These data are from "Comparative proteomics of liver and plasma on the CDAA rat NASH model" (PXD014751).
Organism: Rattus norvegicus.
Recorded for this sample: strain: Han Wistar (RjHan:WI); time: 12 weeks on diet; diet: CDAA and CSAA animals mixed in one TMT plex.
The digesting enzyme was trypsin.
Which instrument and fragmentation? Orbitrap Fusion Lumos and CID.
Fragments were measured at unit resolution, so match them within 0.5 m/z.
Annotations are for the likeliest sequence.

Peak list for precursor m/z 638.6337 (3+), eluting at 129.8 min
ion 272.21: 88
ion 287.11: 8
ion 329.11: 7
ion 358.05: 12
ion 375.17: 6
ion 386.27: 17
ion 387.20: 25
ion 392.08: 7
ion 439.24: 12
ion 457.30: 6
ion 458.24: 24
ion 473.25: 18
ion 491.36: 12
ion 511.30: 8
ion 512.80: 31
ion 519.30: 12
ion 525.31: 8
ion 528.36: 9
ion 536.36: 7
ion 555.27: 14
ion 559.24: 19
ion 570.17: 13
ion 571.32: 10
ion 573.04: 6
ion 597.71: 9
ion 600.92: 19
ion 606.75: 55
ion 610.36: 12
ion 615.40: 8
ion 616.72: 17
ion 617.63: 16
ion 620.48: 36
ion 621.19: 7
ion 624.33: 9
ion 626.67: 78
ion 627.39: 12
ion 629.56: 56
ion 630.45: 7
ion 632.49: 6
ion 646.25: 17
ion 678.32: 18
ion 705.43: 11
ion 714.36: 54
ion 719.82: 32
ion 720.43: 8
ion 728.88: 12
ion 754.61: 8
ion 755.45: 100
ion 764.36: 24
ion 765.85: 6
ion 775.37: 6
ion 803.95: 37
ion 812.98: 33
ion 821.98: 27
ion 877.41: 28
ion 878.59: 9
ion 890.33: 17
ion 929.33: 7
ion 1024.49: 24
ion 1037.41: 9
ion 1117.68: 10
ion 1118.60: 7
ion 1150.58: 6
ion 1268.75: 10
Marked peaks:
ion	m/z
y2+ +PR	272.21
y3+ +D	387.20
y4+ +A	458.24
y5+ +T	559.24
y6+ +S	646.25
y7+ +E	775.37
y8+ +D	890.33
y9+ +M(ox)	1037.41
y9++	519.30
y10++ +Y	600.92
b1+ +(tmt)-V	329.11
b2+ +Q	457.30
b3+ +A	528.36
b4+ +W	714.36
b5+ +Y	877.41
b6+ +M(ox)	1024.49
b6++	512.80
b7++ +D	570.17
b9++ +ES	678.32
b10++ +T	728.88
b11++ +A	764.36
b12++ +D	821.98
b3-NH3+	511.30
b10-H2O++	719.82
b11-H2O++	755.45
b12-H2O++	812.98
b2-H2O+ or b5++	439.24
b5+ 13C	878.59
Top candidate: (tmt)-VQAWYM(ox)DESTADPR (99%)
Intensity explained: 55%
Bonds covered: 12 of 13
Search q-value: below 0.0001
Protein's organism: Rattus norvegicus